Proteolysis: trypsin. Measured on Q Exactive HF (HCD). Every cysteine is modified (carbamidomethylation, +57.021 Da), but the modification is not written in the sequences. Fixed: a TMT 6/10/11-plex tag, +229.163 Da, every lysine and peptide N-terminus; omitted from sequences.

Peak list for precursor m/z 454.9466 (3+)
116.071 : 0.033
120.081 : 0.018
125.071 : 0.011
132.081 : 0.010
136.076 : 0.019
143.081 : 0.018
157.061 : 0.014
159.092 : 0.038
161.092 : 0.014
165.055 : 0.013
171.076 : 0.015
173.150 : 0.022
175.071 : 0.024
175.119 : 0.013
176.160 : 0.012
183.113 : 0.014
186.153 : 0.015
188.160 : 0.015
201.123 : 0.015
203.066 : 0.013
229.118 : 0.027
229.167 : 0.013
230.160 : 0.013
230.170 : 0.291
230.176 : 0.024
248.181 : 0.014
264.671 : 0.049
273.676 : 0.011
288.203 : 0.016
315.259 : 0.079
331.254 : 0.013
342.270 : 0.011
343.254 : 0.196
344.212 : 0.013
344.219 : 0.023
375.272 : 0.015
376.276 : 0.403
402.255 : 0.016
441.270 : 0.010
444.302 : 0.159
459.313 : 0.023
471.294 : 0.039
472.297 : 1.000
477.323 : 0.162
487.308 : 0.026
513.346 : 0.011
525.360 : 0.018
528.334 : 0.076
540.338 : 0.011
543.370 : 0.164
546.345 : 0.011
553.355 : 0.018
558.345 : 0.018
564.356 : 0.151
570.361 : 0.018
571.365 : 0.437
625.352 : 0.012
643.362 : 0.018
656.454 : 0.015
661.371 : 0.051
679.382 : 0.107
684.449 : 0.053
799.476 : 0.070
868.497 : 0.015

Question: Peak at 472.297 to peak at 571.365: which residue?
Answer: Between the peaks lies a gap of 99.068, matching valine (V), for which the residue mass is 99.068.

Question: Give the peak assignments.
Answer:
  376.276 y1
  477.323 y2
  564.356 y3
  679.382 y4
  343.254 b1
  472.297 b2
  571.365 b3
  684.449 b4
  799.476 b5
  459.313 y2-H2O
  230.160 y2-H2O(2+)
  546.345 y3-H2O
  273.676 y3-H2O(2+)
  661.371 y4-H2O
  553.355 b3-H2O
  868.497 b6-H2O
  315.259 a1
  444.302 a2
  543.370 a3
  656.454 a4
  175.071 internal DS-CO
  201.123 internal EV-CO
  203.066 internal DS
  229.118 internal EV
  230.170 whole tag

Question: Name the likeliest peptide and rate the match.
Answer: LEVLDSTK
Match probability: 0.99

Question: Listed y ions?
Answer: y1, y2, y3 and y4.